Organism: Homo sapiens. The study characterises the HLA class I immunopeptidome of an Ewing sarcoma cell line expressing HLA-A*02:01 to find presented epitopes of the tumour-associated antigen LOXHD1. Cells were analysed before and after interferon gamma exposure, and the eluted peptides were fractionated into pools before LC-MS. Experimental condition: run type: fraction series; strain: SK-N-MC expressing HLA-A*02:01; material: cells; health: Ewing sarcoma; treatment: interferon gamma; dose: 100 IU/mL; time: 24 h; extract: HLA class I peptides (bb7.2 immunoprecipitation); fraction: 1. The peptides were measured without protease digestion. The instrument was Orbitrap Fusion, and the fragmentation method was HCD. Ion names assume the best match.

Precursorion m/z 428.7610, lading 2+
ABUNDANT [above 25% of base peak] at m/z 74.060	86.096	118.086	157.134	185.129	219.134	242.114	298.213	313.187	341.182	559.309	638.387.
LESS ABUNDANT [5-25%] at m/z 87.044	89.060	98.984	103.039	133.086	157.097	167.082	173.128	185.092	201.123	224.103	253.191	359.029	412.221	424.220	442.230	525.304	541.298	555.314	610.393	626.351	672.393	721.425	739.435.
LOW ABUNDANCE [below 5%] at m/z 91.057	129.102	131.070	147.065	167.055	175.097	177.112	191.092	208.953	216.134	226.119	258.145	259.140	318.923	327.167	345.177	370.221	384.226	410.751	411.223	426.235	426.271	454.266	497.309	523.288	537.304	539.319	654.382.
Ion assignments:
ion	m/z
immonium L/I	86.096
y6	559.309
b2	185.129
y2	219.134
y1	118.086
a2	157.134
immonium T	74.060
int(PSG)	242.114
int(PSGV)	341.182
b7	638.387
b3	298.213
int(PSG-H2O)	224.103
b8	739.435
int(PSGVT)	442.230
int(PS)	185.092
y7	672.393
y6-H2O	541.298
y2-H2O	201.123
int(GV)	157.097
int(PS-H2O)	167.082
b8-H2O	721.425
a7	610.393
int(GV-CO)	129.102
b6	539.319
y7-H2O	654.382
int(GVT)	258.145
int(SGVT)	345.177
Ranked matches: {"ALIPSGVTV": 0.99}
Modifications: none | Theoretical neutral mass: 855.5066 Da | Share of listed intensity explained: 75% | Backbone bonds with an ion: 5 of 8 | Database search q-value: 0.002 | Source protein: Separin (ESPL1, Q14674) | Location: 1700-1708 | Residues the ladder does not order: A1-L2, P4-G6